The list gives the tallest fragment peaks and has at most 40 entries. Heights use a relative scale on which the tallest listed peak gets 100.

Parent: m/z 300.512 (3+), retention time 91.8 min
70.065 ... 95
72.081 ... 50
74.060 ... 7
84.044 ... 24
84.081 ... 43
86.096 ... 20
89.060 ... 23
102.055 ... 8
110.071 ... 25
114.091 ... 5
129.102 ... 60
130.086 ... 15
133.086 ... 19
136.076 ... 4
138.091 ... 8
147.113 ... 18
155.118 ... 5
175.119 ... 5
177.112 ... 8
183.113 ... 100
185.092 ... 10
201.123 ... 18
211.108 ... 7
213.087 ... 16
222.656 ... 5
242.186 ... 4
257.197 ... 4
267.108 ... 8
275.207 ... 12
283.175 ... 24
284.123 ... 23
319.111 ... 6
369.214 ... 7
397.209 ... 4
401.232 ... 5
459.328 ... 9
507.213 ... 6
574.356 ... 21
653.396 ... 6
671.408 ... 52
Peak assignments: 70.07 -> imm. P, 72.08 -> imm. V, 74.06 -> y1(2+), 84.04 -> imm. E-H2O, 84.08 -> imm. K-NH3, 86.10 -> imm. L/I, 102.06 -> a1, 129.10 -> y1-H2O, 130.09 -> y1-NH3, 147.11 -> y1, 185.09 -> internal PD-CO, 201.12 -> a2, 211.11 -> b2-H2O, 213.09 -> internal PD, 242.19 -> internal IK, 257.20 -> y2-H2O, 275.21 -> y2, 284.12 -> internal PDA, 397.21 -> internal PDAI, 459.33 -> y4, 574.36 -> y5, 653.40 -> y6-H2O, 671.41 -> y6
Suggested sequence: EVPDAIKK
Match confidence: very high
Modifications: none
Monoisotopic mass: 898.5124 Da
Intensity explained: 67%
Cleavages seen: 5 of 7
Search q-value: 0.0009
Organism: Helicobacter pylori
Observed mass: 898.514 Da
Residues the ladder does not order: E1-V2, A5-I6

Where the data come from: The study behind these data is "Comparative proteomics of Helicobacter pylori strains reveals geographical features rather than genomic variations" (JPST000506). Sample details: organism: Helicobacter pylori. The digesting enzyme was trypsin.